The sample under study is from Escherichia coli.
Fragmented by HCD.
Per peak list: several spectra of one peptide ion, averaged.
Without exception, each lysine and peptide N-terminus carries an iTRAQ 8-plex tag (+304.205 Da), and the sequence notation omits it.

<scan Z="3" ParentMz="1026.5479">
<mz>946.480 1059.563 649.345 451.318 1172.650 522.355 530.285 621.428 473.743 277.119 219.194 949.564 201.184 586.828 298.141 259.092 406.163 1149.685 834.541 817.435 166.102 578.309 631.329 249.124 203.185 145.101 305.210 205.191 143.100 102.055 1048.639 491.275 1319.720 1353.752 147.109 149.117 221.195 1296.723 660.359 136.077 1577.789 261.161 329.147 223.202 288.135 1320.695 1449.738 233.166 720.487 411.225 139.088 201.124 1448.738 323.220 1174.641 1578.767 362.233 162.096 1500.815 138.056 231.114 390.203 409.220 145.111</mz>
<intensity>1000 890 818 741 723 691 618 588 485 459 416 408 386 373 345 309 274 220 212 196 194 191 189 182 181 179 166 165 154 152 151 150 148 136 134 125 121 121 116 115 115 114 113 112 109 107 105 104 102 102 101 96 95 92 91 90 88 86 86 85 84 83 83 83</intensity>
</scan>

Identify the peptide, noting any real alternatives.
GESAPAELLFEEFGFTVDNVVAK
Estimated confidence: almost certain, 99%
Not ruled out: none close

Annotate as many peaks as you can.
102.06	imm(E)
201.12	internal-TV
231.11	internal-FT-H2O
233.17	internal-LF-CO
249.12	internal-FT
259.09	internal-EE
261.16	internal-LF
277.12	internal-FE
298.14	internal-PAE
305.21	intact tag
329.15	internal-VDN
362.23	b1+
390.20	internal-LFE
406.16	internal-FEE
411.23	internal-PAEL
451.32	y1+
491.28	b2+
522.36	y2+
578.31	b3+
621.43	y3+
631.33	b4-H2O+
649.35	b4+
720.49	y4+
817.44	b6+
834.54	y5+
946.48	b7+
949.56	y6+
1048.64	y7+
1059.56	b8+
1149.69	y8+
1172.65	b9+
1296.72	y9+
1319.72	b10+
1353.75	y10+
1448.74	b11+
1449.74	b11+ isotope
1500.82	y11+
1577.79	b12+
1578.77	b12+ isotope

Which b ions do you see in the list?
b1, b2, b3, b4, b6, b7, b8, b9, b10, b11 and b12.

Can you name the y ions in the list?
y1, y2, y3, y4, y5, y6, y7, y8, y9, y10 and y11.

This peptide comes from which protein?
Transketolase 1 (tktA, P27302), residues 636 to 658.